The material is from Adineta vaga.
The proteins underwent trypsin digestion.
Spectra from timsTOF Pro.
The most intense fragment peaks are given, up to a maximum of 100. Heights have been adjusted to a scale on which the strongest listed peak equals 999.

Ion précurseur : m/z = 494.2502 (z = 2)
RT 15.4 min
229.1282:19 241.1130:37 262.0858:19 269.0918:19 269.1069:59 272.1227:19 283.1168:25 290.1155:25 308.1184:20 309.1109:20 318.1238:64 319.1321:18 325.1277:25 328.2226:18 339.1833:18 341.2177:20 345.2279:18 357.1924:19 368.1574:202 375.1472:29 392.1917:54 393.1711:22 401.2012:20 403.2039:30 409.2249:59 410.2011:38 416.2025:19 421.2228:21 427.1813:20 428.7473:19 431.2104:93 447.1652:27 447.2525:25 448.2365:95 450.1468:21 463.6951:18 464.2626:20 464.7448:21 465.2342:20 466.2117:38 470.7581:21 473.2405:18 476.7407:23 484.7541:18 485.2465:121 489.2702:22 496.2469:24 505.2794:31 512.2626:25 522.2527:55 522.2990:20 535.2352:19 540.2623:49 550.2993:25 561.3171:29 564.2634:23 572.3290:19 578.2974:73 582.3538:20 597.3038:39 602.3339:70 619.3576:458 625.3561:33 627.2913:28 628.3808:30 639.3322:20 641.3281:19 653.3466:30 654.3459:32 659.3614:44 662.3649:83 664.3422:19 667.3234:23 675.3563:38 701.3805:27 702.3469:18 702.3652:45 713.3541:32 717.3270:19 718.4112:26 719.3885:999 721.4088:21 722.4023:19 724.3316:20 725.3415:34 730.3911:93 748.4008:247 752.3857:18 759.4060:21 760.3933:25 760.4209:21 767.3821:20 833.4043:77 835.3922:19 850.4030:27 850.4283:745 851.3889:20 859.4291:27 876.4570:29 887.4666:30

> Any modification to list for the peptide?
Yes. Mods: carbamidomethylation on C7.

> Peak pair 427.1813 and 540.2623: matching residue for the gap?
The gap amounts to 113.0810; the matching residue is leucine or isoleucine (L/I) at residue mass 113.0841.

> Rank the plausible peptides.
HMGTIIC(+57.02)R
Assignment confidence: very high

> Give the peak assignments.
* 241.11 = a2
* 269.11 = b2
* 290.12 = int(MGT)
* 308.12 = b3-18
* 318.12 = y2-17
* 328.22 = int(TII)
* 403.20 = int(MGTI)
* 427.18 = b4
* 431.21 = y3-17
* 448.24 = y3
* 485.25 = precursor-18(2+)
* 512.26 = a5
* 522.25 = b5-18
* 540.26 = b5
* 561.32 = y4
* 653.35 = b6
* 662.36 = y5
* 701.38 = y6-18
* 702.37 = y6-17
* 719.39 = y6
* 833.40 = y7-17
* 850.43 = y7